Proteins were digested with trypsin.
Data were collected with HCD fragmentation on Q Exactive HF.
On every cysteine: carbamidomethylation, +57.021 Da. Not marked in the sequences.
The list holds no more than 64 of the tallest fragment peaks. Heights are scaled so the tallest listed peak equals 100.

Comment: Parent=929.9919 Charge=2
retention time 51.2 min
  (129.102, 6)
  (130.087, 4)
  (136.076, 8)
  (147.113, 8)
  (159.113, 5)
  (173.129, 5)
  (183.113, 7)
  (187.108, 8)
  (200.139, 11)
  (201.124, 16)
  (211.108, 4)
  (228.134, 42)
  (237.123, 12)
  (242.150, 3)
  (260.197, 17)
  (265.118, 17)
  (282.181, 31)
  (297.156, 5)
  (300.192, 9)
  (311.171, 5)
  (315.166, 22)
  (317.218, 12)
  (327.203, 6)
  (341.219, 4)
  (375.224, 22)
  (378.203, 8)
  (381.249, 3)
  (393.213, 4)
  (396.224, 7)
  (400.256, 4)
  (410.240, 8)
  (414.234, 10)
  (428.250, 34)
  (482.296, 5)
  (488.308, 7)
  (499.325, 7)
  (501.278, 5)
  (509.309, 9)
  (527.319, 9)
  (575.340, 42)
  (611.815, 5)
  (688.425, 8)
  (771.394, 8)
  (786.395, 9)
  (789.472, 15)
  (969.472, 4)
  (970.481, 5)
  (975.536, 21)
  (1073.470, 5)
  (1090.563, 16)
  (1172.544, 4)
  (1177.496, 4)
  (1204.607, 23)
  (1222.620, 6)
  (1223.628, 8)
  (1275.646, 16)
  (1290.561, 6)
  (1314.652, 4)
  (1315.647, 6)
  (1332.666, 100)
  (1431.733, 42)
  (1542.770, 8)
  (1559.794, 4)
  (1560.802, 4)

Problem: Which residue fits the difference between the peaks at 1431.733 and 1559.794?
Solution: The residue matching the gap of 128.061 is glutamine (Q), residue mass 128.059.

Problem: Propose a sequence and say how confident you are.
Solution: LSVQVGANDGETISIDLK
Certainty: 99%
Alternative assignments: none

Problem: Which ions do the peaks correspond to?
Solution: 129.102 y(1)-H2O | 130.087 y(1)-NH3 | 147.113 y(1) | 159.113 int. SV-CO | 173.129 a(2) | 183.113 b(2)-H2O | 187.108 int. SV | 200.139 int. VQ-CO | 201.124 b(2) | 228.134 int. VQ | 260.197 y(2) | 282.181 b(3)-H2O | 297.156 int. SVQ-H2O | 300.192 b(3) | 315.166 int. SVQ | 327.203 int. VQV | 375.224 y(3) | 400.256 a(4) | 410.240 b(4)-H2O | 414.234 int. SVQV | 428.250 b(4) | 488.308 y(4) | 499.325 a(5) | 509.309 b(5)-H2O | 527.319 b(5) | 575.340 y(5) | 688.425 y(6) | 771.394 y(15)-H2O^2 | 789.472 y(7) | 975.536 y(9) | 1090.563 y(10) | 1204.607 y(11) | 1275.646 y(12) | 1314.652 y(13)-H2O | 1315.647 y(13)-NH3 | 1332.666 y(13) | 1431.733 y(14) | 1542.770 y(15)-NH3 | 1559.794 y(15) | 1560.802 y(15) 13C